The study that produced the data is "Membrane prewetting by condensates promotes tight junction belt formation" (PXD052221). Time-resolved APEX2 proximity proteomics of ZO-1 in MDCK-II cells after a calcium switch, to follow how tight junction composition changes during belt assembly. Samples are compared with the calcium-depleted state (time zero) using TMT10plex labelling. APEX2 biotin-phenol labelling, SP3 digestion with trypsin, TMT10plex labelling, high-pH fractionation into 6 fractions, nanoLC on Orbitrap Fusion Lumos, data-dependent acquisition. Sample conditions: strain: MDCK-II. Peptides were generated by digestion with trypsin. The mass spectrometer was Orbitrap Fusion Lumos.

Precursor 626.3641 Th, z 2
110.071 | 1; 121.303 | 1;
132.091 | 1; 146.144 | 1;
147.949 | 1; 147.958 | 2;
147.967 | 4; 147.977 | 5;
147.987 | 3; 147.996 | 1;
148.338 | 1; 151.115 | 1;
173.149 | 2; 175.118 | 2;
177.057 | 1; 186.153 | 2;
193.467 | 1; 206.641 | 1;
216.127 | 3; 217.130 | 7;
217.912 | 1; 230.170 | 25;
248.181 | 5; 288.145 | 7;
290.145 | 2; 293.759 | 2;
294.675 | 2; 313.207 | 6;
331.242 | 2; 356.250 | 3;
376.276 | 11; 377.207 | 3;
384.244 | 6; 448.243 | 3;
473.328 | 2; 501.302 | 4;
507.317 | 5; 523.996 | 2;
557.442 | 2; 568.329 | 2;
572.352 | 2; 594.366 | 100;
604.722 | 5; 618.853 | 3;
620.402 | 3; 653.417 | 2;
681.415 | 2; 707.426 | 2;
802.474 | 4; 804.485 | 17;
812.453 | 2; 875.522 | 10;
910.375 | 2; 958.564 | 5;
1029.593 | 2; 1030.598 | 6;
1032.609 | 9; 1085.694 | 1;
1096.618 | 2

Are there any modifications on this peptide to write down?
Yes; a TMT 6/10/11-plex tag on the N-terminus, oxidation on M1 and a TMT 6/10/11-plex tag on K7.

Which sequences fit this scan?
- (tmt)-M(ox)APSIMK(tmt) - very high, 99%

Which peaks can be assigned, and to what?
230.170 tag ion, 376.276 y1+, 377.207 b1+, 384.244 b2-CH4SO+, 448.243 b2+, 507.317 y2+, 568.329 b4-CH4SO+, 594.366 p-CH4SO++, 620.402 y3+, 681.415 b5-CH4SO+, 804.485 y5+, 812.453 b6-CH4SO+, 875.522 y6+

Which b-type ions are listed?
b1 and b2.

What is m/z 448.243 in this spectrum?
m/z 448.243 is assigned as b2+, that is, the first 2 residues (MA), charge 1+.

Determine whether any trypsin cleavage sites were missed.
None.

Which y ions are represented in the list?
y1, y2, y3, y5 and y6.